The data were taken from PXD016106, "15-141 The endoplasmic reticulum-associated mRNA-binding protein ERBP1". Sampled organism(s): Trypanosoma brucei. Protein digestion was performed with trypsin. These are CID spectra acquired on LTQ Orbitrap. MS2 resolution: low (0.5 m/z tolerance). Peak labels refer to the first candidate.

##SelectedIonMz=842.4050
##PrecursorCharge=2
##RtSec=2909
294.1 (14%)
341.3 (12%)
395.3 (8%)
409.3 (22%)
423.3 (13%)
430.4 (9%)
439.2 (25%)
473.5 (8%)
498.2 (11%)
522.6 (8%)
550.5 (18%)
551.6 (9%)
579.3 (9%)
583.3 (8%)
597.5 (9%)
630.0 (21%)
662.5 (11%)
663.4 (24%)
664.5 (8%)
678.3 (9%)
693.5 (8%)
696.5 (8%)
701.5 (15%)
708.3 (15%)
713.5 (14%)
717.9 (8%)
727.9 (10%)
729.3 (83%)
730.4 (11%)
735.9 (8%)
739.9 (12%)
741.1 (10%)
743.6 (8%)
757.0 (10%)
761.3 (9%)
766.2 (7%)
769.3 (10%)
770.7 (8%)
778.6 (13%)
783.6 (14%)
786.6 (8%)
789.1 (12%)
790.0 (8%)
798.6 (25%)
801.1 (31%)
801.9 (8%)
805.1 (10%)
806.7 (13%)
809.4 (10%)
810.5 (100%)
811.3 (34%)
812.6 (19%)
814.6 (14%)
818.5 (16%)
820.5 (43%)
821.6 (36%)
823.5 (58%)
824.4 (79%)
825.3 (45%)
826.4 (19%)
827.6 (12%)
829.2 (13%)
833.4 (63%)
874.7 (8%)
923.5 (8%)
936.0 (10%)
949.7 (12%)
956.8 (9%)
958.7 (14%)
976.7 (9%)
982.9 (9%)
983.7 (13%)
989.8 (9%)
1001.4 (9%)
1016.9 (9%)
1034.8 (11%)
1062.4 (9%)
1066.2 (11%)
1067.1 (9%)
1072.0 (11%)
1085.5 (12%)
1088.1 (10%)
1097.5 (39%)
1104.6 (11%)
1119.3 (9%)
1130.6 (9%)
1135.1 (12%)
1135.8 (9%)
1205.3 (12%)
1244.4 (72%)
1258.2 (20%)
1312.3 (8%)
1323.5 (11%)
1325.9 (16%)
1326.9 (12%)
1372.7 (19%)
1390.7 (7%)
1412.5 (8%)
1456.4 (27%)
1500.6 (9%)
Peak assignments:
294.1 → y2 +FK
409.3 → y3 +D
522.6 → y4 +I
579.3 → y5 +G
708.3 → y6 +E
823.5 → y7 +D
1097.5 → y9 +NC[Carbamidomethyl]
1244.4 → y10 +F
729.3 → y12²⁺ +LV
778.6 → y13²⁺ +V
341.3 → b3 +QVL
701.5 → b6 +VFN
976.7 → b8 +C[Carbamidomethyl]D
1390.7 → b12
423.3 → b4-NH3
1372.7 → b12-H2O
833.4 → p-H2O²⁺
Candidate: QVLVFNC[Carbamidomethyl]DEGIDFK
P(correct): 99%
Theoretical neutral mass: 1682.7974 Da
Explained intensity: 28%
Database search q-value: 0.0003
Neutral mass: 1682.795 Da
Stretches of unproven order: F13-K14